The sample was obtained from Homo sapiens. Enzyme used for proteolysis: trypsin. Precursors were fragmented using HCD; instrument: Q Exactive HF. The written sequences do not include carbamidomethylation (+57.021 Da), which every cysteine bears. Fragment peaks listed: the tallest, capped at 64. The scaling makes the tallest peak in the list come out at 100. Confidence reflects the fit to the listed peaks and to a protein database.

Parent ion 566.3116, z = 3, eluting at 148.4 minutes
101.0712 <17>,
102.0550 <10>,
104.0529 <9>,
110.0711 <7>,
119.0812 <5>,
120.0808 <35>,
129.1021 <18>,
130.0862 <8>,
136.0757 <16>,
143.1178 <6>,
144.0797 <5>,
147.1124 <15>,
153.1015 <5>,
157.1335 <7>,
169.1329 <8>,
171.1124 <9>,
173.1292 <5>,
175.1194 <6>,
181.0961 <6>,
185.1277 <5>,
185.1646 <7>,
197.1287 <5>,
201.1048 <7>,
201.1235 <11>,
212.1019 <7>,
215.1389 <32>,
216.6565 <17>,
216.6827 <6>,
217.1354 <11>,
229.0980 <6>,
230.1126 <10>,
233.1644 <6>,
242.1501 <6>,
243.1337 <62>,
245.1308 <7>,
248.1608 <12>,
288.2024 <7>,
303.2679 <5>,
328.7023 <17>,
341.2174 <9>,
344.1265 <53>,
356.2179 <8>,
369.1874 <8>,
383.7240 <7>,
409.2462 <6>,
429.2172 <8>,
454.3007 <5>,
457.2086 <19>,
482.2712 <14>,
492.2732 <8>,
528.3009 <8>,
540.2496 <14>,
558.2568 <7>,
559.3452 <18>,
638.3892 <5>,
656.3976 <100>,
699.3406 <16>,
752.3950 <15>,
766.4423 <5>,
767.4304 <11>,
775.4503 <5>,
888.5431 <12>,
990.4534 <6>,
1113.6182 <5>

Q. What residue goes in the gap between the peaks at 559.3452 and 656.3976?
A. Observed difference: 97.0524. Matching residue: proline (P). Residue mass: 97.0528.

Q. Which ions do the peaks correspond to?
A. y1 at 147.1124, y2 at 248.1608, y5 at 559.3452, y6 at 656.3976, y6(2+) at 328.7023, y10 at 1113.6182, b2 at 243.1337, b3 at 356.2179, b6 at 699.3406, y1-H2O at 129.1021, y1-NH3 at 130.0862, y6-H2O at 638.3892, y7-H2O at 766.4423, y7-NH3 at 767.4304, y7-H2O(2+) at 383.7240, a2 at 215.1389, TQ-H2O internal at 212.1019, TQ internal at 230.1126, PMD internal at 344.1265, PPTI internal at 409.2462, IPMD internal at 457.2086, PMDLT internal at 558.2568, Imm-Q at 101.0712, Imm-E at 102.0550, Imm-M at 104.0529

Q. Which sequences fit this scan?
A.
1. IEIPMDLTQPPTITK, 99%

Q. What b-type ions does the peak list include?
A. b2, b3 and b6.

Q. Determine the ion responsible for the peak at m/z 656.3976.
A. The identity of the m/z 656.3976 peak is y6: the last 6 residues (PPTITK), charge 1+.